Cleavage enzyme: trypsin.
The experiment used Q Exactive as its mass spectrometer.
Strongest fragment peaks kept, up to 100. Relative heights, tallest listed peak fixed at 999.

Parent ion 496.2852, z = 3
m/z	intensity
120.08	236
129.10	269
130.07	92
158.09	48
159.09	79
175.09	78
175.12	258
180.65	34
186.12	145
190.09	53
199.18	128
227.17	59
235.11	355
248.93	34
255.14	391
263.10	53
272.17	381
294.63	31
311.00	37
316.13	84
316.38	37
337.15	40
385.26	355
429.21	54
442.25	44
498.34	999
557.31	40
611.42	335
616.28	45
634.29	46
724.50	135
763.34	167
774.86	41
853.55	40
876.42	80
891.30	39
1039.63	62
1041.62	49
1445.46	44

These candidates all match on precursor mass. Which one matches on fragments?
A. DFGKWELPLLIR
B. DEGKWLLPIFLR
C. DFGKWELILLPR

Answer: C (DFGKWELILLPR).

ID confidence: 0.99
Marked peaks:
175.12: y1
272.17: y2
385.26: y3
498.34: y4
611.42: y5
724.50: y6
853.55: y7
1039.63: y8
263.10: b2
634.29: b5
763.34: b6
876.42: b7
158.09: y1-NH3
255.14: y2-NH3
616.28: b5-H2O
235.11: a2
186.12: internal GK
199.18: internal LI-CO
227.17: internal LI
316.13: internal WE
429.21: internal WEL
557.31: internal KWEL
120.08: imm(F)
159.09: imm(W)